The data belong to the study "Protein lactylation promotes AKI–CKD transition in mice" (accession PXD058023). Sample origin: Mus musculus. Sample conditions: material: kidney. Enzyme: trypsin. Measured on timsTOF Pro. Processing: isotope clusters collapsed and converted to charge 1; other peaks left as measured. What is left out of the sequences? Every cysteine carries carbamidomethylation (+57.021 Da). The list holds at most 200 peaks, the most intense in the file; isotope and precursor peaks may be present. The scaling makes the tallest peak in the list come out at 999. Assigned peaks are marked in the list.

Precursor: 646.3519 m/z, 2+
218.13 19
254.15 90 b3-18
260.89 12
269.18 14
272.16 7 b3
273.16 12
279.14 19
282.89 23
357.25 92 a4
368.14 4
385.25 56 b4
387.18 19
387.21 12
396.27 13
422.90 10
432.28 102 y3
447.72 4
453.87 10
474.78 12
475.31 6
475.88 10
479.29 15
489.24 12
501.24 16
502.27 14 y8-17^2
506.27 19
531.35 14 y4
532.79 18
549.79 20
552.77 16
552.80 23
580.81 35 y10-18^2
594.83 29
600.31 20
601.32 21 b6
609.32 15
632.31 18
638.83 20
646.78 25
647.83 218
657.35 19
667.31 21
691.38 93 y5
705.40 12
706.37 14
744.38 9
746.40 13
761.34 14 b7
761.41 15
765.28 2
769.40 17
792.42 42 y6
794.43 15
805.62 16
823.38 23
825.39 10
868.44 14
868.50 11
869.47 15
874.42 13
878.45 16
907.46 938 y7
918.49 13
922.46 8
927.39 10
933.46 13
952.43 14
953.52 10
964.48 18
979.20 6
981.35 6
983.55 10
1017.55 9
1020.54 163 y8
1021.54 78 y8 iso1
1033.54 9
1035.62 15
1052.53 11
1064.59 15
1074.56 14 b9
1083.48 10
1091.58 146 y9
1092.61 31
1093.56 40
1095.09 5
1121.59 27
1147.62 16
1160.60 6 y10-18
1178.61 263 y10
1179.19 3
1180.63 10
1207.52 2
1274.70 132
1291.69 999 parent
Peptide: ISALDTCVK[hydroxyisobutyryl]AK (likely) / ISALDTCVKAK[hydroxyisobutyryl] (unlikely)
Localization is not certain.
Protein match: Plasmalemma vesicle-associated protein (Plvap, Q91VC4)
Protein positions: 380-390
Taxon: Mus musculus